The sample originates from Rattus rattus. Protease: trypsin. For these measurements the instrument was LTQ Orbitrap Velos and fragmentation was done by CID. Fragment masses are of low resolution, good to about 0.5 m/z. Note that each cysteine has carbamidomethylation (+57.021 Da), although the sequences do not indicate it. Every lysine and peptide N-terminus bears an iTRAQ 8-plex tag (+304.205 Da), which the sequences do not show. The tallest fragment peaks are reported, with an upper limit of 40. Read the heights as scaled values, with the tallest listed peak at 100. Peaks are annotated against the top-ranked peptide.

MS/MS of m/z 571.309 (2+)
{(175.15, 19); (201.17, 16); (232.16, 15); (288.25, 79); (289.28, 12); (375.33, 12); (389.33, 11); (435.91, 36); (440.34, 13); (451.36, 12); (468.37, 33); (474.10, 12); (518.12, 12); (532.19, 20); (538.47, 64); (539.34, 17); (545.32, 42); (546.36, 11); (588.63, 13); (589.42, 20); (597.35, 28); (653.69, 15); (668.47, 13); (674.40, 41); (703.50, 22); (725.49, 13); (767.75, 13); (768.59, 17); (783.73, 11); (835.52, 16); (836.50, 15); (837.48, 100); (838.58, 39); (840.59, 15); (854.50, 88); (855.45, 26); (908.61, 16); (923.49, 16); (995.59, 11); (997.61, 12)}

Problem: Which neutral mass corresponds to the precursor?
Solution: In daltons, 1140.603, from (m/z − 1.00728) × 2.

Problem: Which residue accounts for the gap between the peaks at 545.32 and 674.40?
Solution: The gap amounts to 129.08; the matching residue is glutamate (E) at residue mass 129.04.

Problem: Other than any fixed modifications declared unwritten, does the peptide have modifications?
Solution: No, none.

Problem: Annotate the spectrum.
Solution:
- b5, 854.50
- y2, 288.25
- y5, 545.32
- y6, 674.40
- b1, 468.37
- b2, 597.35
- b5 iso1, 855.45
- y1, 175.15
- b3, 668.47
- b4, 725.49
- a1, 440.34
- y5 iso1, 546.36

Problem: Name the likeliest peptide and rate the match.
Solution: YEAGEIR (99%)

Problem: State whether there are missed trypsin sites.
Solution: There are none.